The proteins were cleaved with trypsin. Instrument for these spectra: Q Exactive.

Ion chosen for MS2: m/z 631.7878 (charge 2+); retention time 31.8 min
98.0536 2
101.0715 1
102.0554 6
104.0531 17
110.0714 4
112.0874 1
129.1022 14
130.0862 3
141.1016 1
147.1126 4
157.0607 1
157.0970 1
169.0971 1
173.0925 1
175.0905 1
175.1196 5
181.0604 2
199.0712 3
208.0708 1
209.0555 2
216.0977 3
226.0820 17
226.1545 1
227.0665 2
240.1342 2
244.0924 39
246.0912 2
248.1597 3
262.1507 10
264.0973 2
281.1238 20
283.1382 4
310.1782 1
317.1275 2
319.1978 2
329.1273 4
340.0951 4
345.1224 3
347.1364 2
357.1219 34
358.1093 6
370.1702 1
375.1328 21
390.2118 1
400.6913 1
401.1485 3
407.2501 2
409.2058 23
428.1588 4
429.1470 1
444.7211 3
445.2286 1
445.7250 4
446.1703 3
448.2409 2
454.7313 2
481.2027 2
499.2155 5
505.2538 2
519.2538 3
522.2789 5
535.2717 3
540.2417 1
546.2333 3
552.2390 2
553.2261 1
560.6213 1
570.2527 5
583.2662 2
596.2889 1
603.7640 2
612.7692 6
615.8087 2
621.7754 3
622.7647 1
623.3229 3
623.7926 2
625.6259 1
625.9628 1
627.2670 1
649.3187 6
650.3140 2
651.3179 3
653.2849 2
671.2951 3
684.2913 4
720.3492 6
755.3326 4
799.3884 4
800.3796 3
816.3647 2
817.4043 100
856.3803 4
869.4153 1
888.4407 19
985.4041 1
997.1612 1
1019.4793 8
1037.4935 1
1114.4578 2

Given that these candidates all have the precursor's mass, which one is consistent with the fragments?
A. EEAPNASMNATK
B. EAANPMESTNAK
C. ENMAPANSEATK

Best fit: C
How many b and y ions does each candidate match? 4 for A, 2 for B and 15 for C.

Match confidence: 99%
Marked peaks: 817.4043 y8, 244.0924 b2, 357.1219 b3-H2O, 409.2058 y8^2, 375.1328 b3, 888.4407 y9, 104.0531 imm. M, 226.0820 b2-H2O, 129.1022 y1-H2O, 1019.4793 y10, 720.3492 y7, 358.1093 b3-NH3, 649.3187 y6, 102.0554 a1, 570.2527 PANSEA internal, 499.2155 PANSE internal, 147.1126 y1, 799.3884 y8-H2O, 283.1382 PAN internal, 428.1588 b4-H2O, 535.2717 y5, 800.3796 y8-NH3, 446.1703 b4, 216.0977 a2, 248.1597 y2, 130.0862 y1-NH3, 444.7211 y9^2, 319.1978 y3, 317.1275 NMA internal, 347.1364 a3, 227.0665 b2-NH3, 448.2409 y4, 246.0912 NM internal, 240.1342 APA internal, 169.0971 AP internal, 141.1016 AP-CO internal, 173.0925 AT internal, 370.1702 PANS internal, 400.6913 y8-NH3^2, 429.1470 b4-NH3